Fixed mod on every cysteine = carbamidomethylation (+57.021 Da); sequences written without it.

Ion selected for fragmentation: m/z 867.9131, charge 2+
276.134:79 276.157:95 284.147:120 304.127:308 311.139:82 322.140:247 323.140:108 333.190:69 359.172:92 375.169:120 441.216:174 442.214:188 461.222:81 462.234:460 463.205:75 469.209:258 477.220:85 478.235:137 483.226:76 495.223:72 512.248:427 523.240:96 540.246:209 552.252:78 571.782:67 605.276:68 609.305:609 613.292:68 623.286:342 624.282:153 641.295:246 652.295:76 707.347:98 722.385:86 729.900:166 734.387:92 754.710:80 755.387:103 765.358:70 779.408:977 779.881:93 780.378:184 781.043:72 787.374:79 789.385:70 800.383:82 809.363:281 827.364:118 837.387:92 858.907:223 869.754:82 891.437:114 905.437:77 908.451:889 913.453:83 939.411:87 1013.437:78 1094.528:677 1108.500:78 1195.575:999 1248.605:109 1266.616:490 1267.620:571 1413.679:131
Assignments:
276.16 → y2 +EK
462.23 → y3 +W
609.31 → y4 +F
722.39 → y5 +L
779.41 → y6 +G
908.45 → y7 +E
1094.53 → y8 +W
1195.58 → y9 +T
1266.62 → y10 +A
1413.68 → y11 +F
707.35 → y11^2
322.14 → b3 +GTY
469.21 → b4 +F
540.25 → b5 +A
641.30 → b6 +T
827.36 → b7 +W
1013.44 → b9 +EG
891.44 → y7-NH3
1248.61 → y10-H2O
779.88 → y12-H2O^2
304.13 → b3-H2O
623.29 → b6-H2O
809.36 → b7-H2O
1108.50 → b10-H2O
441.22 → a4
512.25 → a5
858.91 → parent-H2O^2
311.14 → YF internal
359.17 → ATW internal
483.23 → TYFA internal
1267.62 → y10 iso1
Shortlist:
- GTYFATWEGLFWEK: 99%
Theoretical neutral mass: 1733.8090 Da
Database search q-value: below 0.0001
Precursor neutral mass: 1733.812 Da

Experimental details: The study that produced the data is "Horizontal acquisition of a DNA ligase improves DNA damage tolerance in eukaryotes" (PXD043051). Taxon: Adineta vaga. Recorded for this sample: material: whole animal soluble protein extract. For digestion, trypsin was used. Instrument: timsTOF Pro.